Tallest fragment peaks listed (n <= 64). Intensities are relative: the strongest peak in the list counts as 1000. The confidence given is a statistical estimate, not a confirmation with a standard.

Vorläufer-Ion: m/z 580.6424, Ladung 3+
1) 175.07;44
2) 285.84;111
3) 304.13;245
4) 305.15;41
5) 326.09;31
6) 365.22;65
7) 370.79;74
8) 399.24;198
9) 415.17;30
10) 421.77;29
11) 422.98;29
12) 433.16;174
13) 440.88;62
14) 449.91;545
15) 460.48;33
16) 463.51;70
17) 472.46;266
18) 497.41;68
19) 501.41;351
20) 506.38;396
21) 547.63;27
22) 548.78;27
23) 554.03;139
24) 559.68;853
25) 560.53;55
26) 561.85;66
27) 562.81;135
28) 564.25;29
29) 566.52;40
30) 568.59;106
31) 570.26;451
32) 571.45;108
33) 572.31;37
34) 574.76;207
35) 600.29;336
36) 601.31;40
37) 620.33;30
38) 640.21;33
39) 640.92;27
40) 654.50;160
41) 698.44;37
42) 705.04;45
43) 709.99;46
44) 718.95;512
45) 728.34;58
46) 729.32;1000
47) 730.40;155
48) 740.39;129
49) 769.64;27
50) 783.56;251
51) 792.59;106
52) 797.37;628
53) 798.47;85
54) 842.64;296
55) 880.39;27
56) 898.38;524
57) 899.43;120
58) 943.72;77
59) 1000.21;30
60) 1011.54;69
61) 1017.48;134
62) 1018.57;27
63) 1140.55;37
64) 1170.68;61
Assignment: (+229.16)-DGVVEITGK(+42.01)HEER
Chance of being right: 99%
Lower-ranked matches: none found
Modifications: a TMT 6/10/11-plex tag on the N-terminus and acetylation on K9 | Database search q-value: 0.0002 | Measured neutral mass: 1738.905 Da
Peak assignments: y1+ at 175.07, y4++ at 285.84, y2+ at 304.13, y5++ at 370.79, y6++ at 399.24, y3-H2O+ at 415.17, b6++ at 421.77, y3+ at 433.16, y7++ at 449.91, b7++ at 472.46, y8++ at 506.38, y9-H2O++ at 561.85, y4+ at 570.26, y4+ iso1 at 571.45, parent-H2O+++ at 574.76, b4+ at 600.29, b4+ iso1 at 601.31, y10++ at 620.33, b10++ at 654.50, y12++ at 698.44, b11-H2O++ at 709.99, b11++ at 718.95, b5+ at 729.32, b5+ iso1 at 730.40, y5+ at 740.39, b12++ at 783.56, y6+ at 797.37, y6+ iso1 at 798.47, y7-H2O+ at 880.39, y7+ at 898.38, y7+ iso1 at 899.43, y8+ at 1011.54, y9+ at 1140.55, b9+ at 1170.68

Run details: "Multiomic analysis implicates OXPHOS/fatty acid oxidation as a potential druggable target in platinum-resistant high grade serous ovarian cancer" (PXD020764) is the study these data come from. Species sampled: Homo sapiens. The sample: material: cells; health: high grade serous ovarian cancer; extract: acetyl-lysine peptide enrichment (acetylome); multiplexed conditions: cell line pairs (platinum-sensitive and resistant), carboplatin 8 h, 24 h or vehicle, plus bridge channel. Digestion of the proteins employed trypsin. Data were collected with CID fragmentation on Orbitrap Fusion. Low-resolution MS/MS; allow 0.5 m/z on fragment masses.